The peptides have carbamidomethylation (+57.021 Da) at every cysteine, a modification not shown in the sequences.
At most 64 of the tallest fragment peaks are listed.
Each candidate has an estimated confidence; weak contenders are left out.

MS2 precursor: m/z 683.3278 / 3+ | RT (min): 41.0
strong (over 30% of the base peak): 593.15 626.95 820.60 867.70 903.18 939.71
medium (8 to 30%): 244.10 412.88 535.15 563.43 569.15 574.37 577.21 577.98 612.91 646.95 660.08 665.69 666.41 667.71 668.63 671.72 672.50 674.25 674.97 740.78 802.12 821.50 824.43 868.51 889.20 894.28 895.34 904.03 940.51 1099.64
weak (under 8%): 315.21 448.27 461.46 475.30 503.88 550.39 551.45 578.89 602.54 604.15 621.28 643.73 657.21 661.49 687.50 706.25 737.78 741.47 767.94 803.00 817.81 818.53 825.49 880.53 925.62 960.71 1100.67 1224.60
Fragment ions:
- 244.10: y2
- 315.21: y3
- 574.37: y5
- 687.50: y6
- 824.43: y7
- 412.88: y7(2+)
- 895.34: y8
- 1099.64: y10
- 550.39: y10(2+)
- 671.72: y12(2+)
- 740.78: y13(2+)
- 820.60: y14(2+)
- 889.20: y15(2+)
- 593.15: y15(3+)
- 939.71: y16(2+)
- 626.95: y16(3+)
- 569.15: b5
- 706.25: b6
- 475.30: b8(2+)
- 503.88: b9(2+)
- 577.21: b10(2+)
- 1224.60: b11
- 612.91: b11(2+)
- 737.78: b13(2+)
- 802.12: b14(2+)
- 535.15: b14(3+)
- 867.70: b15(2+)
- 903.18: b16(2+)
- 825.49: y7 iso1
- 1100.67: y10 iso1
Proposed sequence: AVTHCHGWGFAHLQMAPK
How sure: 99%
Mods: only the fixed ones | Molecular formula: C92H134N28O22S2 | Intensity explained: 66% | Bond coverage: 14 of 17 | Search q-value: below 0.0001 | Species: Staphylococcus aureus | Order taken from the database: A1-V2, G7-W8, P17-K18

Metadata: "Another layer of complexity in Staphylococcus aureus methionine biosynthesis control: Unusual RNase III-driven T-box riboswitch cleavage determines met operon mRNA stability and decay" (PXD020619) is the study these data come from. Sample species: Staphylococcus aureus subsp. aureus str. Newman. The sample: strain: Newman; material: cells; medium: chemically defined medium without methionine; treatment: methionine addition after methionine deprivation; dose: 10 mM methionine; time: 240 min after methionine addition; method: Orbitrap Elite, label-free. The protein sample was treated with trypsin for digestion. Fragmentation was carried out by CID. Low-resolution MS/MS; allow 0.5 m/z on fragment masses.